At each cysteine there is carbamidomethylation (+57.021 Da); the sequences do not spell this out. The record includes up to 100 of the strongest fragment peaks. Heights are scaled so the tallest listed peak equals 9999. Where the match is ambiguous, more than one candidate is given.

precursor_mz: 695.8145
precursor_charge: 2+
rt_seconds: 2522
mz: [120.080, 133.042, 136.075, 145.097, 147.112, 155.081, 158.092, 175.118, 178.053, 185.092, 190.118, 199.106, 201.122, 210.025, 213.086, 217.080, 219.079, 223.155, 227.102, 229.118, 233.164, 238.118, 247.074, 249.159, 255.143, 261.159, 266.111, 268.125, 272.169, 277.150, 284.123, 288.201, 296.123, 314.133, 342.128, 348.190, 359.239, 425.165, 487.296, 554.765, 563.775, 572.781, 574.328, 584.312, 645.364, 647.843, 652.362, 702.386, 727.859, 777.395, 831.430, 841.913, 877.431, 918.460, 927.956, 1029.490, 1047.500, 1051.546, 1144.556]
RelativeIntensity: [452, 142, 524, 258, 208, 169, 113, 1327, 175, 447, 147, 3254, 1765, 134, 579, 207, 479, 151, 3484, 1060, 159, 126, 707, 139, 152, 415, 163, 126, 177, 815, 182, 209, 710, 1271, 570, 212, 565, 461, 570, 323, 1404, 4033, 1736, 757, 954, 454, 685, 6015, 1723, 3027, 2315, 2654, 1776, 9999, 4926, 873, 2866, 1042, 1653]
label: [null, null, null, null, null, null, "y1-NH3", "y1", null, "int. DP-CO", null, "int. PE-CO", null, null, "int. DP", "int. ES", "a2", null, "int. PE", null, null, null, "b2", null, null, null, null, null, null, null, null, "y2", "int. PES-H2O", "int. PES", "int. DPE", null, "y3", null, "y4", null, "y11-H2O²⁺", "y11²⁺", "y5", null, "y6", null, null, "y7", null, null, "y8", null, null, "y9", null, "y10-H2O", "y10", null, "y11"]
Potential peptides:
1) MDPESEGASQALR [0.99]
Modified residues: none; Elemental formula: C55H91N17O23S; Calculated mass: 1389.6194 Da; Backbone bonds with an ion: 11 of 12; Protein: Pre-B-cell leukemia transcription factor-interacting protein 1 (Pbxip1, Q3TVI8); Neutral mass: 1389.614 Da

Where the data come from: The sample was sourced from Mus musculus. Sample details: material: neural stem cell line from fetal forebrain. Digestion: trypsin. Instrument | Q Exactive.